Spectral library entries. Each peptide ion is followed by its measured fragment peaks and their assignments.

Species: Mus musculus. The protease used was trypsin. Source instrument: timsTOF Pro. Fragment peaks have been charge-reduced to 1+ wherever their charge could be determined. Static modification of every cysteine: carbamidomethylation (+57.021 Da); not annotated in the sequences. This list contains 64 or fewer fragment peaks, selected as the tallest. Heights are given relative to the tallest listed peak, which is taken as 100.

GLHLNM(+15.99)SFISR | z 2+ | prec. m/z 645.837
245.12[1] (y2-NH3)
290.16[4] (b3-H2O)
308.17[13] (b3)
375.23[2] (y3)
393.26[2] (a4)
417.70[1]
421.25[5] (b4)
502.25[1]
528.78[8]
535.30[3] (b5)
591.32[1] (y5-H2O)
592.31[1] (y5-NH3)
599.32[2]
609.34[4] (y5)
630.82[1]
665.36[1]
682.33[1] (b6)
692.37[6] (y6-CH4SO)
694.36[1]
709.59[1]
709.83[1]
754.34[1]
756.37[5] (y6)
806.41[25] (y7-CH4SO)
836.45[1]
853.39[1] (y7-NH3)
870.41[21] (y7)
881.38[2]
883.39[1]
898.42[2] (b8-H2O)
919.50[15] (y8-CH4SO)
949.49[1]
966.52[1]
975.52[1]
983.50[12] (y8)
1038.54[2]
1058.56[4]
1120.55[34] (y9)
1127.49[2]
1131.53[1]
1169.63[2] (y10-CH4SO)
1173.59[1]
1179.63[2]
1191.62[6]
1209.64[4]
1226.66[37]
1233.63[6] (y10)
1245.61[2]
1255.62[6]
1263.64[3]
1273.64[13]
1276.64[2]
1290.66[100] (parent)
1537.72[2]
1650.99[1]
1654.82[1]
Reliability: 99%